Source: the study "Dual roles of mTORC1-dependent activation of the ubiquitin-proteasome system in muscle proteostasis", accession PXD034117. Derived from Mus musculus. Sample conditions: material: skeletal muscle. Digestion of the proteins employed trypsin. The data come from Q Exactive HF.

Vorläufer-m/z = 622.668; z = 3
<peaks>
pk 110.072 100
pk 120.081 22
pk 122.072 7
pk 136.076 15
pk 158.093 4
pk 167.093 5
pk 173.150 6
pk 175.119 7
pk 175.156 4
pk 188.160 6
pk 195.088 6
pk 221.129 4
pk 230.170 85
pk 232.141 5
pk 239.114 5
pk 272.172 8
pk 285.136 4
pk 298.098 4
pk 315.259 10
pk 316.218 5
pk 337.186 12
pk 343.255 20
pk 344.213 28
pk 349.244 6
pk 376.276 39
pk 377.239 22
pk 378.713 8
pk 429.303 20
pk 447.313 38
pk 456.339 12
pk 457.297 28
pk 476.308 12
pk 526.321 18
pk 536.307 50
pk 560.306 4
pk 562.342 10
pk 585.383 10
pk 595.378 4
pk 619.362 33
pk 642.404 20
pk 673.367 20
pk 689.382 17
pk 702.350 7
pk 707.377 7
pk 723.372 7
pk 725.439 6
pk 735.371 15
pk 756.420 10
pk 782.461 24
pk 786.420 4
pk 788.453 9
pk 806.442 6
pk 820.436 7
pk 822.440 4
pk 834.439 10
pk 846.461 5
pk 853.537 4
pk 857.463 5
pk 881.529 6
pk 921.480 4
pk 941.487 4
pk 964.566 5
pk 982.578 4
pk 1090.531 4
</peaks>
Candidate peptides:
1. (+229.16)-ILEGM(+15.99)GVTFHC(+57.02)K(+229.16) | probable, 90%
Mods: a TMT 6/10/11-plex tag on the N-terminus, oxidation on M5, carbamidomethylation on C11 and a TMT 6/10/11-plex tag on K12 | Theoretical neutral mass: 1864.9945 Da | Share of listed intensity explained: 51% | Bonds covered: 10 of 11 | Organism: Mus musculus
Annotation: 110.07 [Imm-H], 120.08 [Imm-F], 230.17 [intact tag], 315.26 [a1], 337.19 [y3++], 343.26 [b1], 376.28 [y1], 456.34 [b2], 536.31 [y2], 585.38 [b3], 642.40 [b4], 673.37 [y3], 725.44 [b5-CH4SO], 782.46 [b6-CH4SO], 820.44 [y4], 846.46 [b6], 881.53 [b7-CH4SO], 921.48 [y5], 982.58 [b8-CH4SO]